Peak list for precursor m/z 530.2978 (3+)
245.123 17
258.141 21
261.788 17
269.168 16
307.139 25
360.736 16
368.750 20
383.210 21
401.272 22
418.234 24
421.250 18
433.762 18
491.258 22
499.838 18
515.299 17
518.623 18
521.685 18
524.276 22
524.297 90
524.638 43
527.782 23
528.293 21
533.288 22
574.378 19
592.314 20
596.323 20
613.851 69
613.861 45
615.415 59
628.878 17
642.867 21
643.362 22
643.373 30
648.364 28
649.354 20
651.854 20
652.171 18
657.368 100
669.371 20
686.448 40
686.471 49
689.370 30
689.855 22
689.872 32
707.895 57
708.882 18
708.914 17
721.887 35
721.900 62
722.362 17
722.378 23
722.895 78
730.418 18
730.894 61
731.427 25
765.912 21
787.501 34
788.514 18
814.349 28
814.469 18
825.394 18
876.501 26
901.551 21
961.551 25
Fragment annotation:
ion	m/z
y5+	533.29
y7+ +EY	825.39
b10++	613.85
b11++ +S	657.37
b12++ +E	721.89
y2-H2O+	258.14
b7-NH3+	876.50
b11-H2O++	648.36
p-H2O+++	524.30
Proposed sequence: RRLPLQEYIGSEK
Est. probability: 90%
Mods: none
Elemental formula: C70H117N21O21
Precursor error: -1.1 ppm
Matched intensity: 22%
Cleavages seen: 5 of 12
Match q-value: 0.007
Protein: Proteasome subunit alpha (NEF87_002554, A0ABY6HRY4)
Species: Candidatus Lokiarchaeum
Residues the ladder does not order: R1-Q6, E7-Y8, I9-G10

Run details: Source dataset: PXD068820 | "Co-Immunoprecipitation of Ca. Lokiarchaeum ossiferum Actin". Organism: Candidatus Lokiarchaeum ossiferum. Sample details: material: formaldehyde-crosslinked cell lysate; treatment: IgG beads (control); extract: immunoprecipitation, on-bead digest. Digestion protease: trypsin. Analysis was carried out on timsTOF HT.